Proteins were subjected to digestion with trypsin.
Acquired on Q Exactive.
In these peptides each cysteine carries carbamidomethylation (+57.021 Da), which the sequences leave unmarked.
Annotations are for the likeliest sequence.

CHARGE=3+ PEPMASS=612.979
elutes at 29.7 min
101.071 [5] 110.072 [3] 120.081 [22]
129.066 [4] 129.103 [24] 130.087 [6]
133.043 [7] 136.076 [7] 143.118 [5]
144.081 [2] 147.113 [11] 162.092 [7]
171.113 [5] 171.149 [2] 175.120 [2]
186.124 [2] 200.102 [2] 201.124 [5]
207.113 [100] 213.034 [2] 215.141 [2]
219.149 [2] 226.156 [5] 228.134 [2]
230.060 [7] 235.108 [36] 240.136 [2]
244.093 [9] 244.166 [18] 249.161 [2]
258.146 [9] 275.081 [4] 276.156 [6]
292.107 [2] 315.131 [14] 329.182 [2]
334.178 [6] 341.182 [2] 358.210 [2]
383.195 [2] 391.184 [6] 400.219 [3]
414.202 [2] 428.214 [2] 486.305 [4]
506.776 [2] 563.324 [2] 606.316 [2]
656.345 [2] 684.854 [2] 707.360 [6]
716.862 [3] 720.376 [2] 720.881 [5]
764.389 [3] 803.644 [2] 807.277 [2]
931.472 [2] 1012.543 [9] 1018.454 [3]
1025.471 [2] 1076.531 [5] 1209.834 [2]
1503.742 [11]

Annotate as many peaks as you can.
[(147.113, "y1 +K"), (244.166, "y2 +P"), (358.210, "y3 +N"), (486.305, "y4 +K"), (716.862, "y13(2+)"), (1503.742, "y14 +A"), (235.108, "b2 +SF"), (334.178, "b3 +V"), (129.103, "y1-H2O"), (130.087, "y1-NH3"), (226.156, "y2-H2O"), (341.182, "y3-NH3"), (1012.543, "y9-CH4SO"), (207.113, "a2"), (101.071, "internal-AG-CO"), (129.066, "internal-AG"), (143.118, "internal-VA-CO"), (171.113, "internal-VA"), (200.102, "internal-AGA"), (228.134, "internal-VAG"), (244.093, "internal-GAD"), (315.131, "internal-AGAD"), (120.081, "imm(F)")]

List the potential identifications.
SFVAGADIAEM[+15.9949]KDKNPK (firm, 99%)

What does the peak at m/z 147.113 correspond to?
The peak at m/z 147.113 is y1: the last residue (K), charge 1+.

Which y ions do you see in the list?
y1, y2, y3, y4, y13 and y14.

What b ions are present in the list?
b2 and b3.